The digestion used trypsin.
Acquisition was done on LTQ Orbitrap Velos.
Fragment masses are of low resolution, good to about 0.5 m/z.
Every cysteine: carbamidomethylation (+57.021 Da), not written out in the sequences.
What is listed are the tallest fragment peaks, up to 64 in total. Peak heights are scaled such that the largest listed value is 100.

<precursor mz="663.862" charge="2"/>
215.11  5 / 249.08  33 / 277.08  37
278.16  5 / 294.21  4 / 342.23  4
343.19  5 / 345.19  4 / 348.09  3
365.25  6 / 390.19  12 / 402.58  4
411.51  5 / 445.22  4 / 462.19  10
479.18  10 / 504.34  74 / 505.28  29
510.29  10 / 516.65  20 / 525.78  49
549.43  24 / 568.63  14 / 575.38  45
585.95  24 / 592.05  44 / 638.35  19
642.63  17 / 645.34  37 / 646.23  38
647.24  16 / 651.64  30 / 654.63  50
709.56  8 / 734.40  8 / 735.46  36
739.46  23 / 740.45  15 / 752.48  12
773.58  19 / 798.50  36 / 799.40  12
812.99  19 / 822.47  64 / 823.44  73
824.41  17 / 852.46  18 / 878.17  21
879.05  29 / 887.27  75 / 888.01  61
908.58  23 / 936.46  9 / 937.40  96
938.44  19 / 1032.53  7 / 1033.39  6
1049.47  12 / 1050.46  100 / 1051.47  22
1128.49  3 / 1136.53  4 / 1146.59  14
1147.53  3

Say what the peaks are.
294.21 [y2 +LR(+6)] | 504.34 [y4 +PL] | 575.38 [y5 +A] | 735.46 [y6 +C] | 822.47 [y7 +S] | 937.40 [y8 +D] | 1050.46 [y9 +L] | 525.78 [y9++] | 277.08 [b2 +YL] | 390.19 [b3 +L] | 592.05 [b5 +DS] | 752.48 [b6 +C] | 823.44 [b7 +A] | 1146.59 [b10 +PLL] | 1032.53 [y9-H2O] | 734.40 [b6-H2O] | 1128.49 [b10-H2O] | 249.08 [a2] | 654.63 [precursor-H2O++] | 824.41 [b7 isotope] | 938.44 [y8 isotope] | 1051.47 [y9 isotope] | 1147.53 [b10 isotope]

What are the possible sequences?
YLLDSCAPLLR(+6), 0.99

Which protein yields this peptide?
Stalled ribosome sensor GCN1 (GCN1, Q92616), residues 241 to 251.

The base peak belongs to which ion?
The ion y9 accounts for m/z 1050.46: the last 9 residues (LDSCAPLLR), charge 1+.

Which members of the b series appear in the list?
b2, b3, b5, b6, b7 and b10.